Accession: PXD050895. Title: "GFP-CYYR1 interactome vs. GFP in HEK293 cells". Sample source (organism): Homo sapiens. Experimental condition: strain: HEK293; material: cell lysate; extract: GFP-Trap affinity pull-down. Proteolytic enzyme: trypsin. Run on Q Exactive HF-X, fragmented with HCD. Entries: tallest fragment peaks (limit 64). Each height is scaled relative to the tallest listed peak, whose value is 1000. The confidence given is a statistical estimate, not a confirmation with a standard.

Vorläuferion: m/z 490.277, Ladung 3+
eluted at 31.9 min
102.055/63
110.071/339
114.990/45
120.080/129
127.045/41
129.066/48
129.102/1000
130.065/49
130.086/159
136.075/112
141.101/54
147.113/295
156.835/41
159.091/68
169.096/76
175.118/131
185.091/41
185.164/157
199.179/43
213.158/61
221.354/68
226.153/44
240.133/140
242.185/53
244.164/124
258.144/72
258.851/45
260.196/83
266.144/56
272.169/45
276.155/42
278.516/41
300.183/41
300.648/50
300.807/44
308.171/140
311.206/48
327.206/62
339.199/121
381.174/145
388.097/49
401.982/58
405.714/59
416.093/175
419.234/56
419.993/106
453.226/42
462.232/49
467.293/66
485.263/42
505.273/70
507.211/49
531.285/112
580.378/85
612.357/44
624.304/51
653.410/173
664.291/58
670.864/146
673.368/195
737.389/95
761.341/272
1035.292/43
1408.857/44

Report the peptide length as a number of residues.
Residue count: 13.

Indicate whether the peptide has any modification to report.
No.

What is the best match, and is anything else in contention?
KPAAVLKPSDWEK
Probability: 0.99

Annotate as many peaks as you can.
y1-18 129.102, y1 147.113, y6 761.341, y1-17 130.086, y12^2+ 670.864, y6^2+ 381.174, internal PAA 240.133, internal PAAV 339.199, b6 580.378, y2-18 258.144, imm(W) 159.091, b5 467.293, imm(E) 102.055, y5 664.291, y3 462.232, y2-17^2+ 130.065, b2 226.153, y2 276.155